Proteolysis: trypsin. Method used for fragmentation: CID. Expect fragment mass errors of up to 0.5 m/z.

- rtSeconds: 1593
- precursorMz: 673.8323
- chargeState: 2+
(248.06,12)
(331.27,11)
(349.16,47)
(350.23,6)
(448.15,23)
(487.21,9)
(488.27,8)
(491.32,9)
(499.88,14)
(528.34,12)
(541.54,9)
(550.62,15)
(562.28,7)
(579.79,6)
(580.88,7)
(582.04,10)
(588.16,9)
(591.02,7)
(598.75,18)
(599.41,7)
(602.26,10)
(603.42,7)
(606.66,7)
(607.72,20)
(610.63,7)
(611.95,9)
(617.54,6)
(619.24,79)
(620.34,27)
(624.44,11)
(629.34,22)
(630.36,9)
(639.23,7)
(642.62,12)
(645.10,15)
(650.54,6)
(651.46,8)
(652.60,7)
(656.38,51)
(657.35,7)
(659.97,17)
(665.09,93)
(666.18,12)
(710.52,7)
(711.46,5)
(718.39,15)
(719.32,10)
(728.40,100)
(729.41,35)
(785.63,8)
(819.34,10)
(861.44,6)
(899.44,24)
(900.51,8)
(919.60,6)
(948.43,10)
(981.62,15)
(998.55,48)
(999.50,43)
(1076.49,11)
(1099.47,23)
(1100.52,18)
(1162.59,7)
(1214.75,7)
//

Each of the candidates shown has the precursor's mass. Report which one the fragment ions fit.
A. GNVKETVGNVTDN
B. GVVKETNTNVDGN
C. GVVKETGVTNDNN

Answer: A
For the b and y ions, the match counts are 22 for A, 6 for B and 5 for C.

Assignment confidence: 99%
Labelled peaks:
ion	m/z
y(2)	248.06
y(3)	349.16
y(3) 13C	350.23
y(4)	448.15
b(10)++	499.88
b(5)	528.34
y(5)	562.28
y(6)-NH3	602.26
y(6)	619.24
y(6) 13C	620.34
b(6)	629.34
b(6) 13C	630.36
prec-H2O++	665.09
b(7)-H2O	710.52
y(7)	718.39
b(7)	728.40
b(7) 13C	729.41
y(8)	819.34
b(9)	899.44
b(9) 13C	900.51
y(9)	948.43
b(10)	998.55
y(10)	1076.49
b(11)	1099.47
b(11) 13C	1100.52
b(12)	1214.75